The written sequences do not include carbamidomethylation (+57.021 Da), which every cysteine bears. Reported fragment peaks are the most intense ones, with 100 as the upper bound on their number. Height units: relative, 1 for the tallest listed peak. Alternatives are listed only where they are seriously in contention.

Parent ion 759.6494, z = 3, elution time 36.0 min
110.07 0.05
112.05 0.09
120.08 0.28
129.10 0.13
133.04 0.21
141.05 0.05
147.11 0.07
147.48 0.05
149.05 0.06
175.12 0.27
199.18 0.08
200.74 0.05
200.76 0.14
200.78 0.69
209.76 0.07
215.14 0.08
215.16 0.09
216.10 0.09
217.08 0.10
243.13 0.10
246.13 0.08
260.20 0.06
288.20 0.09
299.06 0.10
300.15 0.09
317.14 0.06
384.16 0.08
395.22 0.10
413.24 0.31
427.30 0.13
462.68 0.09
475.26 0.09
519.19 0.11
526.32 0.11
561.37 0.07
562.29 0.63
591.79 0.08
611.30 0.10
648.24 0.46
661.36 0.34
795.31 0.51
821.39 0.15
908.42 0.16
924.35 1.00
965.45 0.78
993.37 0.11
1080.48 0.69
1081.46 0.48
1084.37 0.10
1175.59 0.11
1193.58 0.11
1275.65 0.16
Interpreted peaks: 120.08 immonium F, 133.04 a1, 175.12 y1, 216.10 internal SQ, 317.14 b2, 462.68 b7 2+, 475.26 y4, 519.19 b4, 562.29 y5, 648.24 b5, 661.36 y6, 795.31 b6, 821.39 y7, 908.42 y8, 924.35 b7, 965.45 y9, 1080.48 y10, 1084.37 b8, 1193.58 y11
Putative peptide: CRSDEFECLDGSCVSQTAR
ID confidence: confident, 99%
Chemical formula: C88H141N29O36S3
Calculated mass: 2275.9256 Da
Precursor mass error: +0.3 ppm
Matched intensity: 60%
Cleavages seen: 14 of 18
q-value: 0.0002
From protein: Basement membrane-specific heparan sulfate proteoglycan core protein isoform X32 (LOC409722, A0A7M7MMJ1)
Protein's organism: Apis mellifera

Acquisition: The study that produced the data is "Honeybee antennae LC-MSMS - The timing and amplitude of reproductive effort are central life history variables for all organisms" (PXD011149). The material is from Apis mellifera. Peptides were generated by digestion with trypsin. Measured on Q Exactive.